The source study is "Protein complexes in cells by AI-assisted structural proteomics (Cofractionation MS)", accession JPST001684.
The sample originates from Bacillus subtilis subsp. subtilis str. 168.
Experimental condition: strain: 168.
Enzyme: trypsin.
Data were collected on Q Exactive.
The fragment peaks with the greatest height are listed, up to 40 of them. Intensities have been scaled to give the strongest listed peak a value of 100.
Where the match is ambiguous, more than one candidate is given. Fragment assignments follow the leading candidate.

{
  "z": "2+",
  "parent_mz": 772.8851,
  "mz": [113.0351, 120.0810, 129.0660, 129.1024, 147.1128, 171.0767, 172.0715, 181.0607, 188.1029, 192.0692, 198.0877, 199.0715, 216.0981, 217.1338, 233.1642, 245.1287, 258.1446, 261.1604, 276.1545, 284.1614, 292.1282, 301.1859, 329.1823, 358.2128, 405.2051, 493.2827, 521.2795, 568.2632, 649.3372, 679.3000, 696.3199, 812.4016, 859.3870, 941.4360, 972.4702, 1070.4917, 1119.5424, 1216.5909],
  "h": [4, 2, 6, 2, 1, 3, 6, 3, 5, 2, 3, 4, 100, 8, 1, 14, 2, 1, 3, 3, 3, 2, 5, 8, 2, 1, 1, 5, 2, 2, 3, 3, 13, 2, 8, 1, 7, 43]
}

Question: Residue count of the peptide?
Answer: 12 residues in total.

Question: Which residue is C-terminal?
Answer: Lysine [K].

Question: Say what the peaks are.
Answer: {"147.1128": "y1 +K", "276.1545": "y2 +E", "405.2051": "y3 +E", "568.2632": "y4 +Y", "696.3199": "y5 +Q", "859.3870": "y6 +Y", "972.4702": "y7 +I", "1119.5424": "y8 +F", "1216.5909": "y9 +P", "216.0981": "b2 +TN", "329.1823": "b3 +I", "129.1024": "y1-H2O", "258.1446": "y2-H2O", "679.3000": "y5-NH3", "198.0877": "b2-H2O", "199.0715": "b2-NH3", "188.1029": "a2", "301.1859": "a3", "217.1338": "int. PF-CO", "233.1642": "int. FI-CO", "245.1287": "int. PF", "261.1604": "int. FI", "292.1282": "int. YQ", "358.2128": "int. IPF", "521.2795": "int. PFIY", "649.3372": "int. PFIYQ", "812.4016": "int. PFIYQY", "120.0810": "imm(F)"}

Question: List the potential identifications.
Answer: TNIPFIYQYEEK (0.99)

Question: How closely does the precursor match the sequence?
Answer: The error is -0.1 ppm relative to the theoretical m/z of 772.8852.

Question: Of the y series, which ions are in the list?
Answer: y1, y2, y3, y4, y5, y6, y7, y8 and y9.

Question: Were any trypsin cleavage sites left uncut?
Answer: No missed cleavages.

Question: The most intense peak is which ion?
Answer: Peak at m/z 216.0981, assigned b2: the first 2 residues (TN), charge 1+.